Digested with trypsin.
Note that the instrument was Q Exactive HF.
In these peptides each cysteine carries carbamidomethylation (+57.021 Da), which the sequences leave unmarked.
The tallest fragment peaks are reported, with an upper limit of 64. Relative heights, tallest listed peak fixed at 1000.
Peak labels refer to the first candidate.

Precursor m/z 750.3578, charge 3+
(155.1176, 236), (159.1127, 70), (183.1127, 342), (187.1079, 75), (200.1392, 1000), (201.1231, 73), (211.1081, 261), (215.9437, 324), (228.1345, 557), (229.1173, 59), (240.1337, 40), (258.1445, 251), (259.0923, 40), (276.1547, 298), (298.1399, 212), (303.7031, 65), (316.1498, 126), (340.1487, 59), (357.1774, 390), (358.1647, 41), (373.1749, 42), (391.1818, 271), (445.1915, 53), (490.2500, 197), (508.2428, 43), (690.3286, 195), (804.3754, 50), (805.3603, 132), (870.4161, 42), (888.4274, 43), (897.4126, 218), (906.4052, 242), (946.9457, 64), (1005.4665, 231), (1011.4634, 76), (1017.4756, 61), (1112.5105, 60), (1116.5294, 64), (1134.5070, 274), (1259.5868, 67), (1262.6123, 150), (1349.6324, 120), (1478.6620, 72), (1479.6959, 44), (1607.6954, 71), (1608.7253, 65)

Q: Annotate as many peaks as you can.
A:
276.1547 y2 +EK
391.1818 y3 +D
490.2500 y4 +V
690.3286 y6 +AE
805.3603 y7 +D
906.4052 y8 +T
1005.4665 y9 +V
1134.5070 y10 +E
1262.6123 y11 +K
1349.6324 y12 +S
1478.6620 y13 +E
804.3754 y14++ +E
897.4126 y16++ +SV
946.9457 y17++ +V
1011.4634 y18++ +E
228.1345 b2 +NL
357.1774 b3 +E
258.1445 y2-H2O
373.1749 y3-H2O
445.1915 y8-NH3++
888.4274 y16-H2O++
211.1081 b2-NH3
340.1487 b3-NH3
200.1392 a2
159.1127 internal-VS-CO
183.1127 internal-VT-H2O
187.1079 internal-VS
201.1231 internal-VT
229.1173 internal-EV
259.0923 internal-EE
298.1399 internal-EVS-H2O
316.1498 internal-EVS

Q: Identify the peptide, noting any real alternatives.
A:
1. NLEVSVEESKEVTDAEVDEK [99%]

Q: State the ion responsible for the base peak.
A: m/z 200.1392 represents a2, namely the first 2 residues (NL), charge 1+, minus CO.

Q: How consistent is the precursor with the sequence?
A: The theoretical value, m/z 750.3604, yields a relative error of -3.5 ppm.

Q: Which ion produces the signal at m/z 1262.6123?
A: The peak at m/z 1262.6123 is the ion y11, which here means the last 11 residues (KEVTDAEVDEK), charge 1+.

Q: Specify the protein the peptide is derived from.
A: Trigger factor (tig, Q8CWZ6), residues 123 to 142.